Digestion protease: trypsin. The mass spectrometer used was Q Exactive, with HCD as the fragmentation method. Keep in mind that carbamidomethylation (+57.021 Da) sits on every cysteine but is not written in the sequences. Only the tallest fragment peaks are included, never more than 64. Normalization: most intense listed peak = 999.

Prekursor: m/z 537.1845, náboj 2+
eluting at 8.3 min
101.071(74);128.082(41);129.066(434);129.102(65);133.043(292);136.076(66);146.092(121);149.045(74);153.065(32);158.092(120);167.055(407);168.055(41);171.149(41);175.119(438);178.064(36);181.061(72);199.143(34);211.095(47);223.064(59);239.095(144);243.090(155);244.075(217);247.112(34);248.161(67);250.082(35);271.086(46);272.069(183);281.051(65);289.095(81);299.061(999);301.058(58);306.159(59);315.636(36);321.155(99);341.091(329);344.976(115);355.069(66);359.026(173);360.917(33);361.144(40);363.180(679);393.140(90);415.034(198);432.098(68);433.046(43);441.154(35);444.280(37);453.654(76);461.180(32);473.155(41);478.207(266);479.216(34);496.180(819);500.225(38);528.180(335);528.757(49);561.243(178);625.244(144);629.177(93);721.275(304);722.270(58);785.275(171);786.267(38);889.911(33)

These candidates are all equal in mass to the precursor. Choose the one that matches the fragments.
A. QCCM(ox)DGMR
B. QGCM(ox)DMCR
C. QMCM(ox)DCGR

Candidate A, QCCM(ox)DGMR. The b and y ion matches total 9 for A, 2 for B and 2 for C.

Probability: 0.99
Peak assignments: {"175.119": "y1", "306.159": "y2", "363.180": "y3", "478.207": "y4", "625.244": "y5", "785.275": "y6", "393.140": "y6 2+", "473.155": "y7 2+", "289.095": "b2", "158.092": "y1-NH3", "461.180": "y4-NH3", "561.243": "y5-CH4SO", "721.275": "y6-CH4SO", "361.144": "y6-CH4SO 2+", "441.154": "y7-CH4SO 2+", "271.086": "b2-H2O", "272.069": "b2-NH3", "432.098": "b3-NH3", "101.071": "a1", "528.180": "parent-H2O 2+", "133.043": "Imm-C(cam)"}